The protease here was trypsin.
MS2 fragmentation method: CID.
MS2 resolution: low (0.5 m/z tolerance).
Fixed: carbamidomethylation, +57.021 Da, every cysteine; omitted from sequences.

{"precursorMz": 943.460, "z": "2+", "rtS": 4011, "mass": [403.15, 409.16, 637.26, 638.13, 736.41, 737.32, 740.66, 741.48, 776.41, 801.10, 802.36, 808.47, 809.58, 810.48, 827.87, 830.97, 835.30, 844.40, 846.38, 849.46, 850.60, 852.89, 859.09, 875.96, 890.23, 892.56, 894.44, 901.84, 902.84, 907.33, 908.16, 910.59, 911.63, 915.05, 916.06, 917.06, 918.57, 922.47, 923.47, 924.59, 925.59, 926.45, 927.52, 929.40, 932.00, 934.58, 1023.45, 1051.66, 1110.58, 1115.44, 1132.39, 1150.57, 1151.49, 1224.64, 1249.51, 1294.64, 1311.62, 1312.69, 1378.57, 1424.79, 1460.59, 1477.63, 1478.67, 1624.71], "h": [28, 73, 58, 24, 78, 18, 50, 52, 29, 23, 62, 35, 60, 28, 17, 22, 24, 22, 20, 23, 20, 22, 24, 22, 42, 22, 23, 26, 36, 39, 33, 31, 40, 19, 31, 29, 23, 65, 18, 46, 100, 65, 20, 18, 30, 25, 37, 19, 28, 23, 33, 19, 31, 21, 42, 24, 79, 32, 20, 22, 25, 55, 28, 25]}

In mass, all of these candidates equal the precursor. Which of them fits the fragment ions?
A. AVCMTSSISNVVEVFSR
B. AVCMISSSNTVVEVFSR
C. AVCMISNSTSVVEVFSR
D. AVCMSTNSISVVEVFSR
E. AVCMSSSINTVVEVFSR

Select C (AVCMISNSTSVVEVFSR).

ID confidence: 99%
Annotation: y3 at 409.16 | y5 at 637.26 | y6 at 736.41 | y8 at 922.47 | y9 at 1023.45 | y10 at 1110.58 | y11 at 1224.64 | y12 at 1311.62 | y13 at 1424.79 | b7 at 776.41 | b11 at 1150.57 | b12 at 1249.51 | b13 at 1378.57 | b14 at 1477.63 | b15 at 1624.71 | y12-NH3 at 1294.64 | y15-H2O++ at 849.46 | b8-NH3 at 846.38 | b14-NH3 at 1460.59 | y7 or a8 at 835.30 | precursor-H2O++ at 934.58 | y5 M+1 at 638.13 | y6 M+1 at 737.32 | y8 M+1 at 923.47 | y12 M+1 at 1312.69 | b14 M+1 at 1478.67